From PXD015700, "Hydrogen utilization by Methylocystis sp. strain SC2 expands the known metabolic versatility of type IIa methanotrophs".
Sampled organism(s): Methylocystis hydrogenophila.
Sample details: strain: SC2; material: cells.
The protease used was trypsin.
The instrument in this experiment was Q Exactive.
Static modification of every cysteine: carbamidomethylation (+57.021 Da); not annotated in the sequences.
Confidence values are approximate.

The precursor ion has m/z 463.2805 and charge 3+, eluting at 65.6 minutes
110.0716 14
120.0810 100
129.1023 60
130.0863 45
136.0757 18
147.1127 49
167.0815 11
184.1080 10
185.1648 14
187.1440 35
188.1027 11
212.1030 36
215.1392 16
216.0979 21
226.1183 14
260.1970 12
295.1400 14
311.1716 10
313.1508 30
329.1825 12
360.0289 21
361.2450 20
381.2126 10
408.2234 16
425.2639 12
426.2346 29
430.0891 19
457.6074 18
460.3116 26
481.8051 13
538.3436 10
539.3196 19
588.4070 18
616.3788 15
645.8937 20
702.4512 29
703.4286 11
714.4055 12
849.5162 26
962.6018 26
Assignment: PNTILFNKVTIK, 99%
Mods: none
Formula: C65H110N16O17
Error: -2.7 ppm
Backbone bonds with an ion: 11 of 11
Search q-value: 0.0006
Peak labels:
y1 147.1127
y2 260.1970
y3 361.2450
y4 460.3116
y5 588.4070
y6 702.4512
y7 849.5162
y7^2+ 425.2639
y8 962.6018
y8^2+ 481.8051
y9^2+ 538.3436
y11^2+ 645.8937
b2 212.1030
b3 313.1508
b4 426.2346
b5 539.3196
y1-18 129.1023
y1-17 130.0863
b3-18 295.1400
b4-18 408.2234
a2 184.1080
prec-17^3+ 457.6074
internal TI-28 187.1440
internal NT-28 188.1027
internal TI 215.1392
internal NT 216.0979
internal NTI-18 311.1716
internal NTI 329.1825
imm F 120.0810